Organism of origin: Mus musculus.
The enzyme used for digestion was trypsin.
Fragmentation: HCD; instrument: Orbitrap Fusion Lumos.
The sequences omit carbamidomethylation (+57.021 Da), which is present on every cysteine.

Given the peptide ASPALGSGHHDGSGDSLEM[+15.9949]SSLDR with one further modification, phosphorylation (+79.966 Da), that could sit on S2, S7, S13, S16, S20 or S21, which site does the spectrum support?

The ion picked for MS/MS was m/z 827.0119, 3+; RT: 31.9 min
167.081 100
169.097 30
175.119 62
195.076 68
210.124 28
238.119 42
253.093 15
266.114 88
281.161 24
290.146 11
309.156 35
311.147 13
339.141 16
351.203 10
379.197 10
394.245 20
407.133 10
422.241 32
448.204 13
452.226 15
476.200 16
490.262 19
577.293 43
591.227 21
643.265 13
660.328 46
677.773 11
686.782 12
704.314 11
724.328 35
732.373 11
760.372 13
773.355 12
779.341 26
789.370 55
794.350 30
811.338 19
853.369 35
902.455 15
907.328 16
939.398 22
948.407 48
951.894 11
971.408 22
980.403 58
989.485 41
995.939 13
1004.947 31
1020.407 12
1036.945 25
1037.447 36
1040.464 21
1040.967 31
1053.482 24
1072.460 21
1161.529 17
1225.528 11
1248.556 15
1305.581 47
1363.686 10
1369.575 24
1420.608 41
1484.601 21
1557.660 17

Localization to S2 is in line with y19++ at 980.403, y20++ at 1036.945 and y21++ at 1072.460; localization to S7 is not. The signal assigned to y19++ at 980.403, y20++ at 1036.945 and y13 at 1369.575 is compatible with S2 and not with S13. What is seen for y19++ at 980.403, y20++ at 1036.945 and y9 at 1053.482 fits S2 and does not fit S16. site: S2 | peptide: AS[+79.9663]PALGSGHHDGSGDSLEM[+15.9949]SSLDR.

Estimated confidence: 0.99
Marked peaks: 175.119 y1 | 238.119 b3-H3PO4 | 290.146 y2 | 309.156 b4-H3PO4 | 339.141 int(GSGH) | 407.133 b4 | 422.241 b5-H3PO4 | 490.262 y4 | 577.293 y5 | 660.328 y6-CH4SO | 724.328 y6 | 760.372 b9-H3PO4 | 779.341 y15-CH4SO++ | 789.370 y7-CH4SO | 794.350 prec-H3PO4+++ | 811.338 y15++ | 853.369 y7 | 902.455 y8-CH4SO | 948.407 y19-CH4SO++ | 951.894 y18++ | 971.408 y19-H2O++ | 980.403 y19++ | 989.485 y9-CH4SO | 1004.947 y20-CH4SO++ | 1036.945 y20++ | 1037.447 y20++ iso1 | 1040.464 y21-CH4SO++ | 1040.967 y21-CH4SO++ iso1 | 1053.482 y9 | 1072.460 y21++ | 1161.529 y11-CH4SO | 1225.528 y11 | 1305.581 y13-CH4SO | 1369.575 y13 | 1420.608 y14-CH4SO | 1484.601 y14